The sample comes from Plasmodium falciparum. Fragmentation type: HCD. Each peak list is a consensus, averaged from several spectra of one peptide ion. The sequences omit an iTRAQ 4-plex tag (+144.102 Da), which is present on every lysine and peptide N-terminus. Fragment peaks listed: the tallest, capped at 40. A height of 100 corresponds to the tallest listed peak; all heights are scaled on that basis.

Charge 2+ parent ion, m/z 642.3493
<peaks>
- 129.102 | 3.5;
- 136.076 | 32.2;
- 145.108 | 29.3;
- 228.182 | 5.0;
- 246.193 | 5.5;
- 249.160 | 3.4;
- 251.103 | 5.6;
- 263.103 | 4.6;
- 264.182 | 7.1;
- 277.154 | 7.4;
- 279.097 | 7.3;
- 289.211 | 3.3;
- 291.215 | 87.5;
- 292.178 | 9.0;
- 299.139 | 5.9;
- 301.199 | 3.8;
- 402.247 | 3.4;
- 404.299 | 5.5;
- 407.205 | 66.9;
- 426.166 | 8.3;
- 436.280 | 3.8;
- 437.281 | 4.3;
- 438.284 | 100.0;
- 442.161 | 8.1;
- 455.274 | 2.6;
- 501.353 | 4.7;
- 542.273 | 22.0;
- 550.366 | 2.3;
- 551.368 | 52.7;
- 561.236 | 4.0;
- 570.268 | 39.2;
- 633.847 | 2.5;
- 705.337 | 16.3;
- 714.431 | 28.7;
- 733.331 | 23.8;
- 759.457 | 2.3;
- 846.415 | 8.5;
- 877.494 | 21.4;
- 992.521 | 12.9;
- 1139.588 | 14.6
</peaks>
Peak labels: 291.215 y1 +K; 438.284 y2 +F; 551.368 y3 +L; 714.431 y4 +Y; 877.494 y5 +Y; 992.521 y6 +D; 292.178 b1 +F; 407.205 b2 +D; 570.268 b3 +Y; 733.331 b4 +Y; 846.415 b5 +L; 264.182 a1; 542.273 a3; 705.337 a4; 249.160 internal YL-CO; 251.103 internal DY-CO; 277.154 internal YL; 279.097 internal DY; 442.161 internal DYY; 136.076 immonium Y; 145.108 whole tag
Peptide: FDYYLFK, near certain, 99%
Molecular formula: C60[13C]6H90N10[15N]2O14
Calculated monoisotopic mass: 1282.6841 Da
Explained intensity: 87%
Bond coverage: 6 of 6
Order not fixed by the main ion series: none